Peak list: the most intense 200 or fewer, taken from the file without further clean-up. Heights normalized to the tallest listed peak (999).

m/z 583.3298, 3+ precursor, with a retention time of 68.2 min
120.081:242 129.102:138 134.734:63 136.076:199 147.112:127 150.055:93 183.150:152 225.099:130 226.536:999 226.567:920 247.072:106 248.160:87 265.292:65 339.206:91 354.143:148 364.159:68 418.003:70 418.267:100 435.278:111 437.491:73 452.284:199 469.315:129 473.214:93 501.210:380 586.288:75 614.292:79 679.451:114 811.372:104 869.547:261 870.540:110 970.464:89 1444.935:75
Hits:
1. KLINPLVAAQNFEYK (45%)
2. KLLNPLVAAQNFEYK (45%)
Neutral mass: 1746.968 Da
Peak labels under the best match:
immonium F: 120.081
y1-H2O: 129.102
immonium Y: 136.076
y1: 147.112
b4-NH3: 452.284
b4: 469.315
y4: 586.288
b6: 679.451
y8: 970.464

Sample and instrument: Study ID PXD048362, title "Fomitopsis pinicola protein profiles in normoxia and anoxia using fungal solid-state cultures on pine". The sample was sourced from Fomitopsis pinicola. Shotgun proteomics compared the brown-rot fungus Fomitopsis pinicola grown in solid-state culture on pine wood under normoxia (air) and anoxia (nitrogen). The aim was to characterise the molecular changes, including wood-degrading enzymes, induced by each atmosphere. enzyme=trypsin. Instrument | Orbitrap Exploris 480.